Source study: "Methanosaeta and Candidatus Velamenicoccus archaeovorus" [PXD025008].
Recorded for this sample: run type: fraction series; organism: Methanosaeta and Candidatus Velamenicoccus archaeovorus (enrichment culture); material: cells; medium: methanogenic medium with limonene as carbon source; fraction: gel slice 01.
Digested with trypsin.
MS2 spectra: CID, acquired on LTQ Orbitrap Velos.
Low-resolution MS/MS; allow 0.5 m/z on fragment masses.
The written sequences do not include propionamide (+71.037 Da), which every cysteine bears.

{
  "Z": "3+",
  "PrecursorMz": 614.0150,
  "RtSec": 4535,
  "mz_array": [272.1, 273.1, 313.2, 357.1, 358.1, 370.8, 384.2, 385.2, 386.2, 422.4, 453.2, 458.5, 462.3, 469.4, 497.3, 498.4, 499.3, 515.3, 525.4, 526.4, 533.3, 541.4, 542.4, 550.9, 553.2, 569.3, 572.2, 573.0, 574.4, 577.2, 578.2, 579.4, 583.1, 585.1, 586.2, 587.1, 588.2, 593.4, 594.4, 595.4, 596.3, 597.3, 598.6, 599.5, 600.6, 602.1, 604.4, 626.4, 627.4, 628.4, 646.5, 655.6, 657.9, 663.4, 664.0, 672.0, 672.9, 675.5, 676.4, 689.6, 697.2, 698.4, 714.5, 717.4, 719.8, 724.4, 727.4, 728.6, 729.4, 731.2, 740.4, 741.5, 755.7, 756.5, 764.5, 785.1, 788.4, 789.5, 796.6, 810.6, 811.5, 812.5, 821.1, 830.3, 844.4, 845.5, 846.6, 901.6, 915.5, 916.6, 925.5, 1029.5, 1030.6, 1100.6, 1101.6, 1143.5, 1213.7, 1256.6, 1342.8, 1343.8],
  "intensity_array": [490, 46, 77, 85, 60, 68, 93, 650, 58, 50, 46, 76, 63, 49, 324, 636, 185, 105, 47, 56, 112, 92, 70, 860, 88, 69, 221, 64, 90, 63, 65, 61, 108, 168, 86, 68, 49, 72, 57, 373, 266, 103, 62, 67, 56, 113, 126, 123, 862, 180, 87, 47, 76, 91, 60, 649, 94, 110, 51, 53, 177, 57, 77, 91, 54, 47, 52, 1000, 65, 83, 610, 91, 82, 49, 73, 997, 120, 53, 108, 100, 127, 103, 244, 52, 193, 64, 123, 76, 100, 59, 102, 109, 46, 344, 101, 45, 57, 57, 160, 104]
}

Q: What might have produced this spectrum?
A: AQLAIEAFANALEIIPR
Reliability: 99%

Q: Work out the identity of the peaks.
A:
y2+	272.1
y3+	385.2
y4+	498.4
y5+	627.4
y6+	740.4
y6++	370.8
y7+	811.5
y8+	925.5
y10++	572.2
y14++	764.5
y15++	821.1
b3+	313.2
b4+	384.2
b5+	497.3
b6+	626.4
b7+	697.2
b8+	844.4
b9+	915.5
b10+	1029.5
b10++	515.3
b11+	1100.6
b11++	550.9
b12+	1213.7
b13+	1342.8
b13++	672.0
b14++	728.6
b15++	785.1
y3+ M+1	386.2
y4+ M+1	499.3
y5+ M+1	628.4
b7+ M+1	698.4
y6+ M+1	741.5
b8+ M+1	845.5
b9+ M+1	916.6
b10+ M+1	1030.6
b11+ M+1	1101.6

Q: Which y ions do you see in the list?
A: y2, y3, y4, y5, y6, y7, y8, y10, y14 and y15.

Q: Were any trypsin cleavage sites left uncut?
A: It has none.

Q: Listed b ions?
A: b3, b4, b5, b6, b7, b8, b9, b10, b11, b12, b13, b14 and b15.